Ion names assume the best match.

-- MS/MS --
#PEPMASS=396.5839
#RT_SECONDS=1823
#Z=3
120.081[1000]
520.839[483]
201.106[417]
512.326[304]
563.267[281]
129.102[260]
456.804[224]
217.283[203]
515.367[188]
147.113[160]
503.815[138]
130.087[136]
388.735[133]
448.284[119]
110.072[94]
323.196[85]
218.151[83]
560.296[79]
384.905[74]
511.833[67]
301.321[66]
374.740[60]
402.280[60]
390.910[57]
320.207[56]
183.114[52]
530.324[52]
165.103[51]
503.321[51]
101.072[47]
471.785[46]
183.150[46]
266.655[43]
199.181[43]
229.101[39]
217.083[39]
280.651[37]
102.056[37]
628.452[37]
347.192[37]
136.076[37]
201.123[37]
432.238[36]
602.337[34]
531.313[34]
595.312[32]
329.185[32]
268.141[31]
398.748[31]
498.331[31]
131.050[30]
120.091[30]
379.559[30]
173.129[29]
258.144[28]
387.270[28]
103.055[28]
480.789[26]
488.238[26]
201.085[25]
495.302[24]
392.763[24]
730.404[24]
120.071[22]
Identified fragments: {"147.113": "y1", "402.280": "y3", "515.367": "y4", "628.452": "y5", "456.804": "y7^2+", "520.839": "y8^2+", "432.238": "b3", "560.296": "b4", "280.651": "b4^2+", "471.785": "b7^2+", "129.102": "y1-H2O", "130.087": "y1-NH3", "512.326": "y8-NH3^2+", "390.910": "p-NH3^3+", "101.072": "immonium Q", "120.081": "immonium F"}
Match: FQRQILRVK
ID confidence: 0.99
Mods: none; Chemical formula: C54H94N18O12; Monoisotopic mass: 1186.7299 Da; Error: +0.0 ppm; Share of listed intensity explained: 51%; Cleavages seen: 8 of 8; Protein's organism: Mus musculus; Measured neutral mass: 1186.730 Da; Order taken from the database: none

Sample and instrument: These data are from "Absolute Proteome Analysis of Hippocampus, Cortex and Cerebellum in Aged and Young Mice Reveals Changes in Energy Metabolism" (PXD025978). The sample was taken from Mus musculus. Conditions of this sample: strain: C57BL/10J; extract: SDS lysate, MED FASP LysC and trypsin digest. The proteins underwent trypsin digestion. The fragmentation method was HCD, and the measurements were made on Q Exactive HF.